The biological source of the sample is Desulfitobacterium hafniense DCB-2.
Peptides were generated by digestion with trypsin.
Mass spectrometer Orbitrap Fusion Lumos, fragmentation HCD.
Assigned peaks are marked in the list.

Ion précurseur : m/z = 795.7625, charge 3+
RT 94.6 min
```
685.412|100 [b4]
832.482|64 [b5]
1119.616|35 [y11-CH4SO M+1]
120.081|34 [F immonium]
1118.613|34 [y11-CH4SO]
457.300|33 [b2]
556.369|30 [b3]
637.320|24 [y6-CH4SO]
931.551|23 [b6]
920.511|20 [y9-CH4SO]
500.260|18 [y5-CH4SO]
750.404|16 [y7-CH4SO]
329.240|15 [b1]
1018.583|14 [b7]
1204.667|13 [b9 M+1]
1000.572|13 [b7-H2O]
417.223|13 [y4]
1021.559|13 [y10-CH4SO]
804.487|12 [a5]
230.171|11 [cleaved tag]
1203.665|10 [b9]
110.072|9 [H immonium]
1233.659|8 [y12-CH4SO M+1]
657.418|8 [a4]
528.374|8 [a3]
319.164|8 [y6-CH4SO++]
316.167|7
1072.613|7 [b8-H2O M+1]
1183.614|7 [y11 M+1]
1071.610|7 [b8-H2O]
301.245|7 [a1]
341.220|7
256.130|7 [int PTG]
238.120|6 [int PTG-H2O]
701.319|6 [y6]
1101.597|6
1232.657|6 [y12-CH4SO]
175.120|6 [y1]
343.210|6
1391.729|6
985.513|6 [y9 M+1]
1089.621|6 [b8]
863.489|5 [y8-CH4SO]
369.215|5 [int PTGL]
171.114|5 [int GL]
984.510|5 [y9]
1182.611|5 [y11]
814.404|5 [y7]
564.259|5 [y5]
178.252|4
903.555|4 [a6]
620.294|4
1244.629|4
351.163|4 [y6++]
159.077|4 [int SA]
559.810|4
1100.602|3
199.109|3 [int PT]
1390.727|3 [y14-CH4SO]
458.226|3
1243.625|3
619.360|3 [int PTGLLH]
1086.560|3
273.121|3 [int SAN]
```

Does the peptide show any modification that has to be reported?
The answer is yes: a TMT 6/10/11-plex tag on the N-terminus and oxidation on M16.

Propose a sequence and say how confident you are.
  [TMT6plex]-VQVEFVSANPTGLLHM[Oxidation]GNAR [0.99]

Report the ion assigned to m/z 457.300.
The m/z 457.300 peak is b2, meaning the first 2 residues (VQ), charge 1+.